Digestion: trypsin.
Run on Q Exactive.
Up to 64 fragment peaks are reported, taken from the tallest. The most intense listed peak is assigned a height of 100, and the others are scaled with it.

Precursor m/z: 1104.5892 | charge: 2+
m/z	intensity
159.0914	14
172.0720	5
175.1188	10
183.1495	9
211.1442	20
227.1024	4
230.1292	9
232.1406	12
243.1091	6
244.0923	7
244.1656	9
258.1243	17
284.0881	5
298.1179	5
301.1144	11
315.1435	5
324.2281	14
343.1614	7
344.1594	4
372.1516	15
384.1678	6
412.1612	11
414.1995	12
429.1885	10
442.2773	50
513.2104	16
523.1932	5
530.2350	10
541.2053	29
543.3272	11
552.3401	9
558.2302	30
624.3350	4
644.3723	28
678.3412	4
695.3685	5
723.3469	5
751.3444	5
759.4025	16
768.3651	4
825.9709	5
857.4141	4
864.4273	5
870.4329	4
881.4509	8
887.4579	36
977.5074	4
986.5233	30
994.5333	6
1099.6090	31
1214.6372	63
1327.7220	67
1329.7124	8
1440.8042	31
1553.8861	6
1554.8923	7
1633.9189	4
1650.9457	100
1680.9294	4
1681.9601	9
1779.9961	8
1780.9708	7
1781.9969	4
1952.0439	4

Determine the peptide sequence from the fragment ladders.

Precursor m/z 1104.5892, charge 2+, neutral mass 2207.164 Da.

y series, read from the C-terminus, beginning at water plus a proton (19.018):
y1 175.1188: +156.1010 = R
y2 232.1406: +57.0218 = G
y4 442.2773: +210.1367 = a gap that may be L/I + P (this step gives no order)
y5 543.3272: +101.0499 = T
y6 644.3723: +101.0451 = T
y7 759.4025: +115.0302 = D
y8 887.4579: +128.0554 = Q
y9 986.5233: +99.0654 = V
y10 1099.6090: +113.0857 = L/I
y11 1214.6372: +115.0282 = D
y12 1327.7220: +113.0848 = L/I
y13 1440.8042: +113.0822 = L/I
y14 1553.8861: +113.0819 = L/I
y15 1650.9457: +97.0596 = P
y16 1779.9961: +129.0504 = E
From the end of the y ladder to the whole peptide (MH+): 428.18 = a gap, left open

We read the b series from the N-terminus, starting from a proton (1.007):
b2 258.1243: +257.1170 = a gap that may be A + W, or E + Q (this step gives no order)
b3 315.1435: +57.0192 = G
b4 429.1885: +114.0450 = N
b5 558.2302: +129.0417 = E
b7 768.3651: +210.1349 = a gap that may be L/I + P (this step gives no order)
b8 881.4509: +113.0858 = L/I
b9 994.5333: +113.0824 = L/I

The steps fix <gap 257.1170>GNEPLLLDLVQDTT<gap 210.1367>GR, where a mass stands for residues that they leave open. L = Leu or Ile.

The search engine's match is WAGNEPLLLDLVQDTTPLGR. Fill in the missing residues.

- WA: calculated 257.116, observed 257.1170
- PL: calculated 210.137, observed 210.1367
Its calculated mass is 2207.159 Da, and the precursor gives 2207.164.

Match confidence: 99%
Fragment ions: immonium W = 159.0914, internal GN = 172.0720, y1 = 175.1188, internal PL-CO = 183.1495, internal PL = 211.1442, internal EP = 227.1024, a2 = 230.1292, y2 = 232.1406, internal AGN = 243.1091, internal NE = 244.0923, b2 = 258.1243, internal GNE = 301.1144, b3 = 315.1435, internal PLL = 324.2281, internal VQD = 343.1614, internal AGNE = 372.1516, b4-NH3 = 412.1612, b4 = 429.1885, y4 = 442.2773, a5 = 530.2350, b5-NH3 = 541.2053, y5 = 543.3272, internal PLLLD = 552.3401, b5 = 558.2302, y6 = 644.3723, b7-NH3 = 751.3444, y7 = 759.4025, b7 = 768.3651, y15^2 = 825.9709, b8-NH3 = 864.4273, y8-NH3 = 870.4329, b8 = 881.4509, y8 = 887.4579, b9-NH3 = 977.5074, y9 = 986.5233, b9 = 994.5333, y10 = 1099.6090, y11 = 1214.6372, y12 = 1327.7220, y13 = 1440.8042, y14 = 1553.8861, y14 iso1 = 1554.8923, y15-NH3 = 1633.9189, y15 = 1650.9457, y16 = 1779.9961